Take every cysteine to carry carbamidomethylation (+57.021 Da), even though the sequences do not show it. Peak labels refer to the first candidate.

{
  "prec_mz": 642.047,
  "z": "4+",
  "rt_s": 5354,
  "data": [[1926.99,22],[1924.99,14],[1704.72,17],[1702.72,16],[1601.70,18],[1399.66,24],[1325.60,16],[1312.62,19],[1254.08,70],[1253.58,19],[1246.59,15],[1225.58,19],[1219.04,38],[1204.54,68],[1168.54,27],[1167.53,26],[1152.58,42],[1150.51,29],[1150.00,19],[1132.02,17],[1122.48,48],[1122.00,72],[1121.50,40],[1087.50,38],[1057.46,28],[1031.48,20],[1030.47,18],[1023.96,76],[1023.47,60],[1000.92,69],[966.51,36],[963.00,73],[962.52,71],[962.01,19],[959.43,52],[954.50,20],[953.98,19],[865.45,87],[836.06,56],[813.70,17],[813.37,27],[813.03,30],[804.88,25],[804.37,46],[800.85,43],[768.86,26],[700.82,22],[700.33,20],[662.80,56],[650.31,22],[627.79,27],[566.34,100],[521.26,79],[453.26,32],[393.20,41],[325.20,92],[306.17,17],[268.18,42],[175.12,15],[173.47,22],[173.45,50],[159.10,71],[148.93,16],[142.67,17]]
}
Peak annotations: 159.10 is z(1), 175.12 is y(1), 268.18 is c(2), 306.17 is z(2), 325.20 is c(3), 393.20 is z(3), 453.26 is c(4), 521.26 is z(4), 566.34 is c(5), 627.79 is z(11)++, 650.31 is z(5), 700.33 is c(12)++, 700.82 is c(12)++ 13C, 768.86 is c(13)++, 800.85 is z(13)++, 804.37 is c(14)++, 865.45 is c(8), 959.43 is z(8), 966.51 is c(9), 1000.92 is z(17)++, 1023.47 is c(18)++, 1030.47 is z(9), 1031.48 is z(9)+H, 1057.46 is z(18)++, 1087.50 is c(19)++, 1121.50 is z(19)++, 1122.00 is z(19)++ 13C, 1150.00 is z(20)++, 1150.51 is z(20)++ 13C, 1152.58 is c(10), 1167.53 is z(10), 1168.54 is z(10)+H, 1204.54 is c(21)++, 1312.62 is c(11), 1399.66 is c(12)
Suggested sequence: LHGQLDPSTWCSHADPPEQSFR
Certainty: 0.99
PTMs: only the fixed ones; Elemental formula: C111H161N33O36S; Theoretical neutral mass: 2564.1503 Da; Share of listed intensity explained: 61%; Backbone bonds with an ion: 16 of 21; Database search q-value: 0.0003; From protein: Pleckstrin homology domain-containing family M member 2 (Plekhm2, Q80TQ5); Residues: 399-420; Species: Mus musculus; Measured neutral mass: 2564.159 Da; Order taken from the database: L1-H2, D6-S8, D15-P17

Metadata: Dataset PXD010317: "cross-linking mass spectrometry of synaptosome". The sample was sourced from Mus musculus. Sample details: run type: fraction series; strain: C57BL/6; material: cerebellum; extract: synaptosome fraction; treatment: DSSO cross-linking; fraction: SCX fraction 19. Digest: trypsin. Acquisition details: instrument LTQ Orbitrap Elite, fragmentation ETD.